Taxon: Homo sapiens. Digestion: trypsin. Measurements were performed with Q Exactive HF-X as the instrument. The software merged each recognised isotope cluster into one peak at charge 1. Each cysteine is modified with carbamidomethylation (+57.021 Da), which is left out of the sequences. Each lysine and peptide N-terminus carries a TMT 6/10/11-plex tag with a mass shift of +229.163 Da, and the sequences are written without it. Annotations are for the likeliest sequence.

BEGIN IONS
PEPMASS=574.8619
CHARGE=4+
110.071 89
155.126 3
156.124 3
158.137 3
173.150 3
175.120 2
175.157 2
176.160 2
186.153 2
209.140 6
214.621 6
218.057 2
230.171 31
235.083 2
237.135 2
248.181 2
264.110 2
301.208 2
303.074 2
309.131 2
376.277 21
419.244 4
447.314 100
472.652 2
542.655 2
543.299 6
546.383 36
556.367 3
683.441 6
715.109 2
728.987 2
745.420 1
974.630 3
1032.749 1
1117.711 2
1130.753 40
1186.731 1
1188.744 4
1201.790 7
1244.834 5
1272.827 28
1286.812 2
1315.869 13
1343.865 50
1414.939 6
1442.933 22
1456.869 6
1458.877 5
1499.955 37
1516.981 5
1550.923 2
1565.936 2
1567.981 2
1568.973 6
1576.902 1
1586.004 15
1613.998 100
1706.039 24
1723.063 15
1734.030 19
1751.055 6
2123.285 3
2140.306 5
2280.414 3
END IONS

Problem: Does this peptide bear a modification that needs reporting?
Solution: No modifications to list.

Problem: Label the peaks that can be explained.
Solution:
- 376.277: y1
- 447.314: y2
- 546.383: y3
- 683.441: y4
- 301.208: b1
- 1130.753: b4
- 1201.790: b5
- 1272.827: b6
- 1343.865: b7
- 1442.933: b8
- 1499.955: b9
- 1613.998: b10
- 1751.055: b11
- 419.244: y6-NH3++
- 1734.030: b11-NH3
- 1244.834: a6
- 1315.869: a7
- 1414.939: a8
- 1586.004: a10
- 1723.063: a11
- 209.140: internal HV-CO
- 237.135: internal HV
- 309.131: internal GNH
- 110.071: immonium H
- 230.171: intact tag

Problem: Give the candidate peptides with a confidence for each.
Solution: AKKDAAAVGNHVAK (high, 99%)

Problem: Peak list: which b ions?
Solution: b1, b4, b5, b6, b7, b8, b9, b10 and b11.

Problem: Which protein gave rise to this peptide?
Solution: NEDD8-activating enzyme E1 regulatory subunit (NAE1, Q13564), residues 350 to 363.

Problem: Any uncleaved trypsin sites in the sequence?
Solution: Uncut after K2 and K3; total 2.

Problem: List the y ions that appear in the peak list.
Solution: y1, y2, y3 and y4.